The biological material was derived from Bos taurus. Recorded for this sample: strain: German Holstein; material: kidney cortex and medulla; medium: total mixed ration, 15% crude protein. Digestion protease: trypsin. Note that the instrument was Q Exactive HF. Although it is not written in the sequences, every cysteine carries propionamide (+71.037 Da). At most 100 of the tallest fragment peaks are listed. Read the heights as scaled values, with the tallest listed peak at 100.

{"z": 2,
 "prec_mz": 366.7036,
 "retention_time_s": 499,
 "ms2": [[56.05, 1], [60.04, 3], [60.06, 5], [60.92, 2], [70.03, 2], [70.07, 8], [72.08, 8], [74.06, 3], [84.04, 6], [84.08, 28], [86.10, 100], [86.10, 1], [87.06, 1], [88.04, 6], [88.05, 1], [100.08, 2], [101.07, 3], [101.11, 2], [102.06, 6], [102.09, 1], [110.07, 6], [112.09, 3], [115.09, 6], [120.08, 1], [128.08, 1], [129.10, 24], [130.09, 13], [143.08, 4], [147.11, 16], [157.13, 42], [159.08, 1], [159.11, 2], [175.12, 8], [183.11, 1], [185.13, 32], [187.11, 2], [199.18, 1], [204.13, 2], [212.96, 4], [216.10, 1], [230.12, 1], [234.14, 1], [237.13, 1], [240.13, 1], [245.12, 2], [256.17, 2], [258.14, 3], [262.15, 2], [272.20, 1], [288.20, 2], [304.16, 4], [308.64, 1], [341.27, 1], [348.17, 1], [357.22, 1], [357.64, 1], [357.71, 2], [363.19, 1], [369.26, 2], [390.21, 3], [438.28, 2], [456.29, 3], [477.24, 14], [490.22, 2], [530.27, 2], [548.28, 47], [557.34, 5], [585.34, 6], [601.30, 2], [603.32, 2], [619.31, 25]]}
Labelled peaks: y(1) at 175.12 | y(2) at 262.15 | y(3) at 390.21 | y(4) at 477.24 | y(5) at 548.28 | y(6) at 619.31 | b(2) at 185.13 | b(3) at 256.17 | y(2)-NH3 at 245.12 | y(4)-H2O++ at 230.12 | y(5)-H2O at 530.27 | a(2) at 157.13 | internal-AA-CO at 115.09 | internal-AA at 143.08 | internal-AS at 159.08 | internal-SQ at 216.10 | S immonium at 60.04 | Q-NH3 immonium at 84.04 | L/I immonium at 86.10 | Q immonium at 101.07 | R-NH3 immonium at 112.09
Candidates, best first:
- LAASQSR (99%)
Modified residues: none
Calculated monoisotopic mass: 731.3926 Da
Share of listed intensity explained: 61%
Bond coverage: 6 of 6